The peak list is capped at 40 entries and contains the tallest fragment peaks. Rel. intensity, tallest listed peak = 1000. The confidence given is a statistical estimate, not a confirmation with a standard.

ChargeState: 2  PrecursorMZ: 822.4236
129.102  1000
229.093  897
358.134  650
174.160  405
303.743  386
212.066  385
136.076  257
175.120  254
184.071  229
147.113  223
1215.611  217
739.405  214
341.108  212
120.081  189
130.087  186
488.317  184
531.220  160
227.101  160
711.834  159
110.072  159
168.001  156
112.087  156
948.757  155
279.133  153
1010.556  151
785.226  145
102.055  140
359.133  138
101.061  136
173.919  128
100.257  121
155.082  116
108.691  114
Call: NNEIYTGIHGGEVIK (0.90)
Modified residues: none; Mass error: +0.7 ppm; Explained intensity: 56%; Bonds covered: 6 of 14; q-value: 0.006; Order taken from the database: I4-Y5, T6-I8, H9-G11, E12-I14
Peak identities:
102.06 Imm-E
110.07 Imm-H
129.10 y1-18
130.09 y1-17
136.08 Imm-Y
147.11 y1
212.07 b2-17
229.09 b2
341.11 b3-17
358.13 b3
488.32 y4
739.41 y7
1010.56 y10

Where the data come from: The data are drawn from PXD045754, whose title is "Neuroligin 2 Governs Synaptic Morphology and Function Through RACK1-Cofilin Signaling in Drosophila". Biological source: Drosophila melanogaster. The enzyme used for digestion was trypsin. MS/MS on Q Exactive, fragmentation by HCD.